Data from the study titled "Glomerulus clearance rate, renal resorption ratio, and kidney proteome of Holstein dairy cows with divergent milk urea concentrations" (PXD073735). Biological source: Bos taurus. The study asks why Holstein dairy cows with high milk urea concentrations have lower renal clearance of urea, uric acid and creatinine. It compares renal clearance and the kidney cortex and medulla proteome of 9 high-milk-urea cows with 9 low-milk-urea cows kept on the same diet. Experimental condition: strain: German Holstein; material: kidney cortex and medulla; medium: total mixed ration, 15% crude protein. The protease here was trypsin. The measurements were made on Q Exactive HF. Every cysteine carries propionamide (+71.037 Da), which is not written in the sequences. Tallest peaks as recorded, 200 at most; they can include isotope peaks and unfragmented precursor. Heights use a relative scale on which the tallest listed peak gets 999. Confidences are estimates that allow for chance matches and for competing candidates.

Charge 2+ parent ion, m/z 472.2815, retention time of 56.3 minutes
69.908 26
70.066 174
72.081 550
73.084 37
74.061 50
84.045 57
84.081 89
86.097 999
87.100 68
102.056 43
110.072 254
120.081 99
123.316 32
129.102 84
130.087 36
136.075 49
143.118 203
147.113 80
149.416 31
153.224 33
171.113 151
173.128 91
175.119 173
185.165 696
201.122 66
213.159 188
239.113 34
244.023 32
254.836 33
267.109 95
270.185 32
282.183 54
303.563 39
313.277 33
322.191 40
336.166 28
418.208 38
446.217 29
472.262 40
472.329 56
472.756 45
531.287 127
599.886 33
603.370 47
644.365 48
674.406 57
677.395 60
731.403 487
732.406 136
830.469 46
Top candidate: LVSLLNER (prob. 99%)
PTMs: none
Molecular formula: C41H74N12O13
Theoretical neutral mass: 942.5498 Da
Precursor error: -1.5 ppm
Interpreted peaks: 86.10 (imm(L/I)), 185.17 (a2), 72.08 (imm(V)), 731.40 (y6), 213.16 (b2), 175.12 (y1), 732.41 (y6 13C), 531.29 (y4), 173.13 (internal-SL-CO), 87.10 (imm(L/I) 13C), 201.12 (internal-SL), 84.05 (imm(E-H2O)), 282.18 (b3-H2O), 644.37 (y5), 830.47 (y7), 102.06 (imm(E)), 418.21 (y3), 73.08 (imm(V) 13C)